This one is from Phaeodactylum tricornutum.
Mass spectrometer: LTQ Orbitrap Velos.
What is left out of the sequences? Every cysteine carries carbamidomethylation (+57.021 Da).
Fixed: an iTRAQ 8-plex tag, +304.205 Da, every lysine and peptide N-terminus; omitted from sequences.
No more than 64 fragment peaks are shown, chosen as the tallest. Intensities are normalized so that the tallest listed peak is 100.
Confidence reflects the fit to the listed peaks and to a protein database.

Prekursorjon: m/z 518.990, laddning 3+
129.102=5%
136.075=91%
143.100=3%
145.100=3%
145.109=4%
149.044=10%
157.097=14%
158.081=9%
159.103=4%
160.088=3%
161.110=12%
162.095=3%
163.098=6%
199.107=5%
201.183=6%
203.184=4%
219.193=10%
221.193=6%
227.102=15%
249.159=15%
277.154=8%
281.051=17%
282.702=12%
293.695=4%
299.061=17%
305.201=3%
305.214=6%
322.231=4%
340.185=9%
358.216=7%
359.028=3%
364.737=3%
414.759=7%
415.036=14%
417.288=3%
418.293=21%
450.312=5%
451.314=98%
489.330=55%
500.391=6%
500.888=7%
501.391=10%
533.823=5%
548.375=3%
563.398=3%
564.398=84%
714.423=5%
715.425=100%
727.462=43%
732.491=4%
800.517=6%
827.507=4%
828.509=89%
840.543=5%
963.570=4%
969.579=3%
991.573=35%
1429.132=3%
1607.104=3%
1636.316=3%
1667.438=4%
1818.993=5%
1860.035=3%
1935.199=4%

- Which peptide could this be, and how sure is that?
  IAPELYLK 99%

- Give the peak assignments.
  [(451.31, "y1 +K"), (564.40, "y2 +L"), (282.70, "y2²⁺"), (727.46, "y3 +Y"), (840.54, "y4 +L"), (969.58, "y5 +E"), (533.82, "y6²⁺ +P"), (418.29, "b1 +I"), (489.33, "b2 +A"), (715.43, "b4 +PE"), (828.51, "b5 +L"), (991.57, "b6 +Y"), (800.52, "a5"), (963.57, "a6"), (199.11, "int PE-CO"), (227.10, "int PE"), (249.16, "int LY-CO"), (277.15, "int LY"), (340.19, "int PEL"), (136.08, "imm Y"), (305.21, "intact tag")]